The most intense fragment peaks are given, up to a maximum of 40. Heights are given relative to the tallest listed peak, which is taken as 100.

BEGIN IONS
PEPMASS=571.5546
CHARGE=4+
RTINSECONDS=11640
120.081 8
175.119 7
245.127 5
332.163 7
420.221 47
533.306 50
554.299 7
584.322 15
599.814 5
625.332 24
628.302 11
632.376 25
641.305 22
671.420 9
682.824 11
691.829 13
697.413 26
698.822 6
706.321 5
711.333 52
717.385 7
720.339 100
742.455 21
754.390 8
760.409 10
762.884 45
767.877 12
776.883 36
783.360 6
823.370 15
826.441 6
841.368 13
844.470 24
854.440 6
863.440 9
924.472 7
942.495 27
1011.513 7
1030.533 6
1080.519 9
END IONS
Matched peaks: 175.119: y1 +R | 420.221: y4 +SAS | 533.306: y5 +L | 632.376: y6 +V | 332.163: b3 +SPF | 942.495: b8 | 641.305: b11 2+ +SHD | 691.829: b12 2+ +T | 720.339: b13 2+ +G | 776.883: b14 2+ +L | 245.127: y2-NH3 | 924.472: b8-H2O | 682.824: b12-H2O 2+ | 711.333: b13-H2O 2+ | 767.877: b14-H2O 2+ | 120.081: immonium F
Best hit: SPFIHFNVSHDTGLVVLSASR (firm, 99%)
Mods: none
Molecular formula: C103H159N29O30
Cleavages seen: 10 of 20
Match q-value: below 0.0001
From protein: holo-[acyl-carrier-protein] synthase (BN1205_031430, B9PZJ0)
Taxon: Toxoplasma gondii
Order not fixed by the main ion series: S1-F3, I4-V8, S9-D11, S18-S20

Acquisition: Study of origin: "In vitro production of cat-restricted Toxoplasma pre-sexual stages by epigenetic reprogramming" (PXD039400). Organisms in this study: Homo sapiens and Toxoplasma gondii RH. Experimental condition: strain: RH AP2XII-1 mAID / AP2XI-2 mAID; material: infected human foreskin fibroblast cells; genotype: AP2XII-1 and AP2XI-2 conditional double knockdown (auxin-inducible degron); treatment: indole-3-acetic acid (AP2 depletion); time: 48 h; medium: DMEM with 10% fetal bovine serum. Proteins were digested with trypsin. Instrument of acquisition: Q Exactive HF.